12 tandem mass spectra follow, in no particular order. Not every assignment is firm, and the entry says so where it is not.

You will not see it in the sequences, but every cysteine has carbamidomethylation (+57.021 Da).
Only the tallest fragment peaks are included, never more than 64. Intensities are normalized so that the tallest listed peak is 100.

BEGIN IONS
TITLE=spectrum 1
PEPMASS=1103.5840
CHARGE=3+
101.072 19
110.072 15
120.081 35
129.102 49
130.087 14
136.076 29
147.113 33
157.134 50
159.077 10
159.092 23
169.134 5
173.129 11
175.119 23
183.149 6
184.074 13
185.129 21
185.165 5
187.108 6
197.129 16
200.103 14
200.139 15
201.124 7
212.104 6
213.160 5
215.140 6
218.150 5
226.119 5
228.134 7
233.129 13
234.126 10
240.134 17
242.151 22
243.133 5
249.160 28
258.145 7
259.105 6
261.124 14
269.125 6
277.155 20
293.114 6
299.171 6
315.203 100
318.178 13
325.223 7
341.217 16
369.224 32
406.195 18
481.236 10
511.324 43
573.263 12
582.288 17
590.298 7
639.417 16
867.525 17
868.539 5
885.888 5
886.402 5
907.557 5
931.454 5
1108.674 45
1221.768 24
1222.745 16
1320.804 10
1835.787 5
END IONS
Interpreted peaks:
  315.203 y3
  157.134 a2
  129.102 y1-18
  1108.674 y11
  511.324 y5
  120.081 imm(F)
  147.113 y1
  1221.768 y12
  242.151 LGA internal
  185.129 b2
  101.072 imm(Q)
  867.525 y8
  240.134 EK-18 internal
  197.129 PV internal
  639.417 y6
  341.217 QVL internal
  200.139 y2-18
  110.072 imm(H)
  130.087 y1-17
  200.103 AQ internal
  573.263 b6-17
  159.077 SA internal
  201.124 y2-17
  228.134 QV internal
  325.223 KPV internal
  258.145 EK internal
  590.298 b6
  215.140 LE-28 internal
  259.105 SGN internal
  299.171 AQV internal
  213.160 VL internal
  886.402 b16-17^2
  185.165 VL-28 internal
  218.150 y2
  243.133 LE internal
  169.134 PV-28 internal
Peptide call: AISGNFLFNHLEDDQSAQVLGALVEKPVPAK via the M+1 peak
Est. probability: 80%
Competing matches: AISGNFLFN[Deamidated]HLEDDQSAQVLGALVEKPVPAK, probability 5%; something unlisted, probability 15%
Deamidation and a 13C precursor both add about 1 Da.

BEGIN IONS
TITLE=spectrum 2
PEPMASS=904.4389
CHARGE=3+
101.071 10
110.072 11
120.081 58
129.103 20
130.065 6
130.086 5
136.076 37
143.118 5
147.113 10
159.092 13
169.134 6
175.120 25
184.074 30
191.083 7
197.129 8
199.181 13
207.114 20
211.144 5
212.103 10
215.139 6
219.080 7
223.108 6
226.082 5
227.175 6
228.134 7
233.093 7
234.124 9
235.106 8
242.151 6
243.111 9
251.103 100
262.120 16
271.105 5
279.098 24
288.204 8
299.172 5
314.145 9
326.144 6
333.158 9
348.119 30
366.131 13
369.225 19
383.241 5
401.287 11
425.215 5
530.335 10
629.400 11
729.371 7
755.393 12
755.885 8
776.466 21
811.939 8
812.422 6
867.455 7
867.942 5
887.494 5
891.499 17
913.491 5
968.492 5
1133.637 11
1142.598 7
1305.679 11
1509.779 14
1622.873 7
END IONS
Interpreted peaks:
  251.103 a2
  120.081 imm(F)
  136.076 imm(Y)
  348.119 b3-18
  175.120 y1
  279.098 b2
  776.466 y6
  891.499 y7
  262.120 FN internal
  1509.779 y13
  199.181 LL-28 internal
  366.131 b3
  755.393 y13^2
  629.400 y5
  1133.637 y9
  401.287 y3
  1305.679 y11
  101.071 imm(Q)
  530.335 y4
  243.111 NQ internal
  333.158 NFA internal
  314.145 ANQ internal
  234.124 FN-28 internal
  288.204 y2
  811.939 y14^2
  867.455 y15-17^2
  1622.873 y14
  242.151 QL internal
  227.175 LL internal
  299.172 QLG internal
  968.492 y17^2
Peptide call: DYSFNFANQLGFGDNKDFVELLR via the M+2 peak
Est. probability: 90%
Competing matches: none in contention
Chemical formula: C124H177N31O38; Matched intensity: 65%

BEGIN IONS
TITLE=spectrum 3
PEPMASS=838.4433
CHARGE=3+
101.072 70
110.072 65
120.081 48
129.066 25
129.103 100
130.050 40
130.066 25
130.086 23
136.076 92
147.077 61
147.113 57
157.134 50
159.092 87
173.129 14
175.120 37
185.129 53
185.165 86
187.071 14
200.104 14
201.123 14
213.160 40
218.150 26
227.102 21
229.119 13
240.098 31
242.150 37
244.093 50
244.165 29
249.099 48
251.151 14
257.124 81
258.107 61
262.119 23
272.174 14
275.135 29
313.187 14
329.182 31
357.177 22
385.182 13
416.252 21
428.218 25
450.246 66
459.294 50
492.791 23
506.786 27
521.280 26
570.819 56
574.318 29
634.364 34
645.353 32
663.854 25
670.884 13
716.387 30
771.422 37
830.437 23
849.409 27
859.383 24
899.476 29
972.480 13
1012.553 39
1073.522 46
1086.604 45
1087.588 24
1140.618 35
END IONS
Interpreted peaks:
  129.103 y1-18
  159.092 imm(W)
  185.165 a2
  257.124 NAA internal
  101.072 imm(Q)
  450.246 b8^2
  110.072 imm(H)
  258.107 AAD internal
  147.113 y1
  570.819 b10^2
  459.294 y4
  244.093 DQ internal
  1073.522 y10
  213.160 b2
  1012.553 b9
  771.422 b7
  242.150 QL internal
  1140.618 b10
  634.364 b6
  645.353 y6
  329.182 y3-17
  716.387 y7
  899.476 b8
  574.318 y5
  506.786 b9^2
  521.280 b5
  218.150 y2
  663.854 b11^2
  130.086 y1-17
  830.437 y8
  357.177 IDQ internal
  251.151 HL internal
  201.123 y2-17
  187.071 AD internal
  200.104 QA internal
  313.187 LQA internal
  385.182 QNAA internal
  229.119 ID internal
Peptide call: VLNGHLHQLQWIDQNAADLQAK via the M+1 peak
Est. probability: 99%
Competing matches: none in contention
Chemical formula: C111H174N34O33; Matched intensity: 64%

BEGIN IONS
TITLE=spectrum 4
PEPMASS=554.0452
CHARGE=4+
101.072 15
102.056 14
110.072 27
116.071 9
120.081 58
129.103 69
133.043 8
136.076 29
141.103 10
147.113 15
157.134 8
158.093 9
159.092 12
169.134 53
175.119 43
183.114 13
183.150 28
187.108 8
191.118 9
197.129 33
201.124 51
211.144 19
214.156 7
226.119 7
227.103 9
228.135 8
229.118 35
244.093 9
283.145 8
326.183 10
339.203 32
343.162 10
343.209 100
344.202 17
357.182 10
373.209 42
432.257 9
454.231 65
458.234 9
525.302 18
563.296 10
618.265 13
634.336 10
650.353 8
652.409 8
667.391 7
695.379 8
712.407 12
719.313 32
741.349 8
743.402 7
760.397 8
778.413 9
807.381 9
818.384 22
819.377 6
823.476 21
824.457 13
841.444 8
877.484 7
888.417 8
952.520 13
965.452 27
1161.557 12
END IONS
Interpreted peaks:
  343.209 y3
  120.081 imm(F)
  201.124 a2
  175.119 y1
  229.118 b2
  339.203 PGAL internal
  719.313 y6
  965.452 y8
  818.384 y7
  102.056 imm(E)
  618.265 y5
  1161.557 y10
  326.183 y3-17
  158.093 y1-17
  458.234 y4
  133.043 imm(C(cam))
  226.119 PGA internal
Peptide call: VEAERPGALKPVFVTCDPAR via the M+1 peak
Est. probability: 90%
Competing matches: none in contention
Chemical formula: C97H158N28O29S; Matched intensity: 39%

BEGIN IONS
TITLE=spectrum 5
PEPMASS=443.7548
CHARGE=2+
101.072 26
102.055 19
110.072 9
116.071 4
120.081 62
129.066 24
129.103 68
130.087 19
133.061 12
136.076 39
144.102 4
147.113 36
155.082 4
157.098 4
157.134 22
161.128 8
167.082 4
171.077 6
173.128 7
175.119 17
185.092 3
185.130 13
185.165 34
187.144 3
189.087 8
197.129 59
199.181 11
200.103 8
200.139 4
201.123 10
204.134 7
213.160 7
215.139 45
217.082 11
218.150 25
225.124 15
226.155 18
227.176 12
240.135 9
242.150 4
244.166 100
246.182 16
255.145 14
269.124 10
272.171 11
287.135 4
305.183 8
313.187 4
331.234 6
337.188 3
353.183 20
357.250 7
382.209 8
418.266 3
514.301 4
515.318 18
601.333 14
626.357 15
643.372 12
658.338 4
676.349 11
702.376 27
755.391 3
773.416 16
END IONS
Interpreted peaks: nothing assigned
Peptide call: no reliable match

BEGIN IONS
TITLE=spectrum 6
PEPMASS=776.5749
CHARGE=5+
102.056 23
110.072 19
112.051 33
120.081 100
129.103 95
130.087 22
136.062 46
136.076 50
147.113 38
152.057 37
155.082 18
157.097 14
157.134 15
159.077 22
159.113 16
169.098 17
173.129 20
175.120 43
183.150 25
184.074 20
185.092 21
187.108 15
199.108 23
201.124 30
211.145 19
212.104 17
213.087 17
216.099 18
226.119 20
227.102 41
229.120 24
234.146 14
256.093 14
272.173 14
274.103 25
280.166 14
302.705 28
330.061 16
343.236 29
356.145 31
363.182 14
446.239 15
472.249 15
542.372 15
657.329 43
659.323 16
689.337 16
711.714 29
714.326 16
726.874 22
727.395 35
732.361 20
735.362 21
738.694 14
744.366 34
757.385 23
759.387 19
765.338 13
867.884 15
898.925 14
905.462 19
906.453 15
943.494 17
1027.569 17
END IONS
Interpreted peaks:
  129.103 y1-18
  147.113 y1
  343.236 y3
  274.103 b3
  102.056 imm(E)
  159.077 b2
  130.087 y1-17
  905.462 y18-98^2
  1027.569 y10
  542.372 y5
  256.093 b3-18
Peptide call: ASDASPEMEQVKGNELAIVPEESSIAS[Phospho]PSSVDAKPVK via the M+2 peak
Est. probability: 30%
Competing matches: ASDASPEMEQVKGNELAIVPEESS[Phospho]IASPSSVDAKPVK via the M+2 peak, probability 10%; ASDASPEMEQVKGNELAIVPEES[Phospho]SIASPSSVDAKPVK via the M+2 peak, probability 5%; ASDAS[Phospho]PEMEQVKGNELAIVPEESSIASPSSVDAKPVK via the M+2 peak, probability 5%; something unlisted, probability 50%
The peaks do not settle the modification site.

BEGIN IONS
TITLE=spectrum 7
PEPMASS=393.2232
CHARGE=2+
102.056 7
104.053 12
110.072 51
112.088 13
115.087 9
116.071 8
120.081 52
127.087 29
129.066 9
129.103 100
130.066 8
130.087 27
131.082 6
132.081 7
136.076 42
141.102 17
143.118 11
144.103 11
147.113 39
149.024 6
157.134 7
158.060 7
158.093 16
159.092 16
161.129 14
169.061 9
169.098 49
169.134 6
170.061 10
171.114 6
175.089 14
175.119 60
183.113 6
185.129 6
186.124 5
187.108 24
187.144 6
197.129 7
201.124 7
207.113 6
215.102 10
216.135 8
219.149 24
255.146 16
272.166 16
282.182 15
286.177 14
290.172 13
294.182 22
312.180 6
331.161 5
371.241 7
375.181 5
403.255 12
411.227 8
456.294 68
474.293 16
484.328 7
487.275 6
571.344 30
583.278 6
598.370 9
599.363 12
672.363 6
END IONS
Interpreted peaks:
  129.103 y1-18
  147.113 y1
  571.344 y5
  130.087 y1-17
  187.108 a2
  474.293 y4
  286.177 y5^2
  290.172 y2
  403.255 y3
  215.102 b2
Peptide call: VDPALE[Methyl]K
Est. probability: 90%
Competing matches: none in contention
Chemical formula: C35H60N8O12; Matched intensity: 26%

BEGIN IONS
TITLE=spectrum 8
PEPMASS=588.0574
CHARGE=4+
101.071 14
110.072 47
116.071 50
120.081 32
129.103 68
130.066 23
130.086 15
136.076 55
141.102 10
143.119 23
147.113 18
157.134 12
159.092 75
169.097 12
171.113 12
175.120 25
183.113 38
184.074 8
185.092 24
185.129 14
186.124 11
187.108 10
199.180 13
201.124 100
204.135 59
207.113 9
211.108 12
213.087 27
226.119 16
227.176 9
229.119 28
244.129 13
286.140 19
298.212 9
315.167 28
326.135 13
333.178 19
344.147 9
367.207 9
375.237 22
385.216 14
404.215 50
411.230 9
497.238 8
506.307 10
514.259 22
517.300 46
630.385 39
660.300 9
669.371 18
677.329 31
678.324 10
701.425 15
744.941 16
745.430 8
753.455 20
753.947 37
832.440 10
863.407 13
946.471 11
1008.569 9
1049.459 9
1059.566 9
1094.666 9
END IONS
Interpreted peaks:
  159.092 imm(W)
  129.103 y1-18
  204.135 y2
  136.076 imm(Y)
  404.215 y4
  517.300 y5
  630.385 y6
  183.113 b2-17
  677.329 b6
  315.167 y3-18
  514.259 b5
  333.178 y3
  147.113 y1
  130.086 y1-17
  701.425 y7
  101.071 imm(Q)
  863.407 b7
  186.124 y2-18
  187.108 y2-17
  1059.566 y10
  660.300 b6-17
  298.212 ALL internal
  497.238 b5-17
Peptide call: KANEAYWADKISQE[Methyl]ALLAEGK
Est. probability: 80%
Competing matches: something unlisted, probability 20%

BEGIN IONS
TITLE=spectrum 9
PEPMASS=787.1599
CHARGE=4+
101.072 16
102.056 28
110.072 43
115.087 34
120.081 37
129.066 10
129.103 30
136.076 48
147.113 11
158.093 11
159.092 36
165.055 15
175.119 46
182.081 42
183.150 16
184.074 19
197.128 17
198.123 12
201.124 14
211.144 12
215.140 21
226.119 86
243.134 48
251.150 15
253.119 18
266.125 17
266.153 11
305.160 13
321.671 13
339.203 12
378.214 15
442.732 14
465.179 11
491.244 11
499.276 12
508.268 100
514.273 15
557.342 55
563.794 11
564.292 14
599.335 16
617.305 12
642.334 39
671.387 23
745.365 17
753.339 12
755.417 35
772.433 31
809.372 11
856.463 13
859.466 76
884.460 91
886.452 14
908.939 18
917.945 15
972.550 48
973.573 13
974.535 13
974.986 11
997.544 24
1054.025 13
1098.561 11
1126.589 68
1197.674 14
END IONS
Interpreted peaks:
  859.466 y8
  557.342 y5
  972.550 y9
  175.119 y1
  120.081 imm(F)
  772.433 y7
  102.056 imm(E)
  671.387 y6
  908.939 b16-18^2
  101.072 imm(Q)
  599.335 y11^2
  917.945 b16^2
  201.124 a2
  339.203 b3-18
  809.372 b14-17^2
  158.093 y1-17
Peptide call: LDKDNSGTIEREEFLSLPQISTNPLATR via the M+1 peak
Est. probability: 85%
Competing matches: something unlisted, probability 15%
Chemical formula: C135H222N38O48; Matched intensity: 28%

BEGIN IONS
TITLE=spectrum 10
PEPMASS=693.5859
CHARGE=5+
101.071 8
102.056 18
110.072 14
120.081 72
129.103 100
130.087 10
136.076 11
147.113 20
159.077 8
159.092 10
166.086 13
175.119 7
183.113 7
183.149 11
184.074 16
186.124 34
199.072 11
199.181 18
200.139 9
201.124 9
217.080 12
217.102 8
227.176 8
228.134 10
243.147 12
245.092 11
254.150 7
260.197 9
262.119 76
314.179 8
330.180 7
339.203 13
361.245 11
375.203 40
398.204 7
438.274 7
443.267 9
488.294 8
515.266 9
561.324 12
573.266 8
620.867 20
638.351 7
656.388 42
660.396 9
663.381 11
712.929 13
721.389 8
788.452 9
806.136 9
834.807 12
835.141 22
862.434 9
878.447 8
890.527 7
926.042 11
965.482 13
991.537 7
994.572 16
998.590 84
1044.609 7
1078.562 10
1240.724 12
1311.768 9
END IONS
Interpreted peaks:
  129.103 y1-18
  998.590 y9
  262.119 b2
  120.081 imm(F)
  656.388 y13^2
  375.203 b3
  186.124 GK internal
  835.141 y26^3 13C
  147.113 y1
  620.867 y12^2
  199.181 LL-28 internal
  102.056 imm(E)
  994.572 y20^2
  110.072 imm(H)
  339.203 PIQ internal
  712.929 y14^2
  561.324 y5
  243.147 GGK internal
  1240.724 y12
  217.080 SE internal
  834.807 y26^3
  245.092 b2-17
  199.072 SE-18 internal
  926.042 y19^2
  361.245 y3
  663.381 y20^3
  228.134 NL internal
  130.087 y1-17
  660.396 y6
  201.124 LS internal
  1311.768 y13
  788.452 y7
  862.434 b8
  200.139 NL-28 internal
  260.197 y2
  159.077 SA internal
  101.071 imm(Q)
  227.176 LL internal
  638.351 PIQVAE internal
  890.527 y18^2
  183.113 LS-18 internal
  438.274 PIQV internal
Peptide call: FNLLSASEVSGTGLVHAGANLLAGGKPIQVAETLK via the M+1 peak
Est. probability: 99%
Competing matches: none in contention
Chemical formula: C154H256N42O48; Matched intensity: 81%

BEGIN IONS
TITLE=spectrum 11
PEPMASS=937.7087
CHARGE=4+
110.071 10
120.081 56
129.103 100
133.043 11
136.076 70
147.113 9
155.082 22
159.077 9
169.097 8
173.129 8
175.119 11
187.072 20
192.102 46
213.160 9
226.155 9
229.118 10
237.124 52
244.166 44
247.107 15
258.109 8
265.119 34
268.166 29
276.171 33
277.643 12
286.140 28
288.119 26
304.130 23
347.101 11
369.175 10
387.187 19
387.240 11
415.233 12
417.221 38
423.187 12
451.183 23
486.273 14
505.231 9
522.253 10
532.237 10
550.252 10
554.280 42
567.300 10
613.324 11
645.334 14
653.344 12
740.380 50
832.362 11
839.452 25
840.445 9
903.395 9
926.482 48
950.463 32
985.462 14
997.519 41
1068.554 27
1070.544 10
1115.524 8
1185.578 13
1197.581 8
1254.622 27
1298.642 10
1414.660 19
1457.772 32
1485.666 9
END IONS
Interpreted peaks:
  136.076 imm(Y)
  120.081 imm(F)
  237.124 a2
  740.380 y7
  926.482 y9
  554.280 y5
  997.519 y10
  417.221 y4
  265.119 b2
  950.463 y19^2
  268.166 PGL internal
  286.140 GEV internal
  1254.622 y13
  1068.554 y11
  288.119 TGE internal
  839.452 y8
  451.183 b4
  304.130 b3-18
  155.082 PG internal
  187.072 GE internal
  387.187 TGEV internal
  1414.660 y14
  247.107 b2-18
  486.273 PGLFA internal
  277.643 y5^2
  653.344 y6
  415.233 PGLF internal
  423.187 a4
  347.101 CGE internal
  133.043 imm(C(cam))
  175.119 y1
  110.071 imm(H)
  532.237 b5-18
  550.252 b5
  522.253 a5
  229.118 EV internal
  159.077 TG internal
  213.160 VL internal
  258.109 EQ internal
Peptide call: YTGEVLTVDEQGNDKVVPGLFACGEAASVSVHGANR via the M+1 peak
Est. probability: 80%
Competing matches: YTGEVLTVDEQGN[Deamidated]DKVVPGLFACGEAASVSVHGANR, probability 5%; something unlisted, probability 15%
Deamidation and a 13C precursor both add about 1 Da.

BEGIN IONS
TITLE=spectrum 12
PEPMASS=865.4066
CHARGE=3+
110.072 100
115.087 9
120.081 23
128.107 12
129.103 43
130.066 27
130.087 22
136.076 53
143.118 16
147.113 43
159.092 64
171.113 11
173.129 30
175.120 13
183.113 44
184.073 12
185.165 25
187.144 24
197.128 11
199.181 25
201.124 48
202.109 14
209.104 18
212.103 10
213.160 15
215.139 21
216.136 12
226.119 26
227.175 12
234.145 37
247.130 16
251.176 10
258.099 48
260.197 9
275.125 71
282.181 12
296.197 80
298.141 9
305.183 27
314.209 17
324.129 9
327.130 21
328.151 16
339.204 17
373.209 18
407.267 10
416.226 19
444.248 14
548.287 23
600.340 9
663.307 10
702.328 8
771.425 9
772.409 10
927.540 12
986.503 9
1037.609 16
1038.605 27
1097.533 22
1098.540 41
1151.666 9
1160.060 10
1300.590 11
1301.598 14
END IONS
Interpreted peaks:
  110.072 imm(H)
  275.125 b2
  159.092 imm(W)
  129.103 y1-18
  147.113 y1
  234.145 y2
  305.183 y3
  548.287 y5
  120.081 imm(F)
  130.087 y1-17
  247.130 a2
  328.151 b3-18
  216.136 y2-18
  1160.060 y21^2
  663.307 y6
  986.503 y9-18
  324.129 HAD internal
  702.328 b13^2
Peptide call: HHADSPGSVRPFDWLEVDGWASK via the M+1 peak
Est. probability: 90%
Competing matches: none in contention
Chemical formula: C117H165N33O35; Matched intensity: 37%

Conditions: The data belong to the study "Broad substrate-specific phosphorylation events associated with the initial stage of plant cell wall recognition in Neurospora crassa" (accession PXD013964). Source species: Neurospora crassa. Digestion enzyme: trypsin. Instrument for these spectra: Q Exactive.